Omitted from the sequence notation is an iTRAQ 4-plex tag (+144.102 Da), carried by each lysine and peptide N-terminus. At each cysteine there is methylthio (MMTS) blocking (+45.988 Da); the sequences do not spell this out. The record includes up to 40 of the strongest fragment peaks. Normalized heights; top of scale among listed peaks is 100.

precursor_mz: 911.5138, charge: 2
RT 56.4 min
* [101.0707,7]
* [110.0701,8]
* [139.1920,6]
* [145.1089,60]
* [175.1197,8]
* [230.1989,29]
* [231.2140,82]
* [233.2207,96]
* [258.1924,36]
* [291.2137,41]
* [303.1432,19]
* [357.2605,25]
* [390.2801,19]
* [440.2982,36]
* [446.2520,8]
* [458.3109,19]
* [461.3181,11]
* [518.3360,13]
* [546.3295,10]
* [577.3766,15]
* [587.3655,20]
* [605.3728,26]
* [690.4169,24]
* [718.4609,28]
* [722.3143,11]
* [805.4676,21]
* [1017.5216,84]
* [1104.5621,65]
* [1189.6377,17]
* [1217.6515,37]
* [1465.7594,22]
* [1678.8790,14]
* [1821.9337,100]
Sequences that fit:
- LVTFLSPDDTAGAVK (prob. 99%)
Error: +0.2 ppm | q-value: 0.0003 | Neutral mass: 1821.013 Da | Stretches of unproven order: P7-D8, T10-A11
Matched peaks: 1017.5216 [y(9)]; 1104.5621 [y(10)]; 145.1089 [intact tag]; 291.2137 [y(1)]; 1217.6515 [y(11)]; 440.2982 [b(3)-H2O]; 258.1924 [b(1)]; 230.1989 [a(1)]; 718.4609 [b(5)]; 605.3728 [b(4)]; 357.2605 [b(2)]; 690.4169 [y(6)]; 1465.7594 [y(13)]; 805.4676 [y(7)]; 587.3655 [b(4)-H2O]; 390.2801 [y(2)]; 458.3109 [b(3)]; 577.3766 [a(4)]; 518.3360 [y(4)]; 461.3181 [y(3)]

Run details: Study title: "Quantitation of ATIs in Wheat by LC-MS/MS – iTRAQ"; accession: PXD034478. The study's record names Triticum aestivum and Triticum turgidum subsp. durum. Proteins were cut into peptides with trypsin. Which instrument? Q Exactive HF.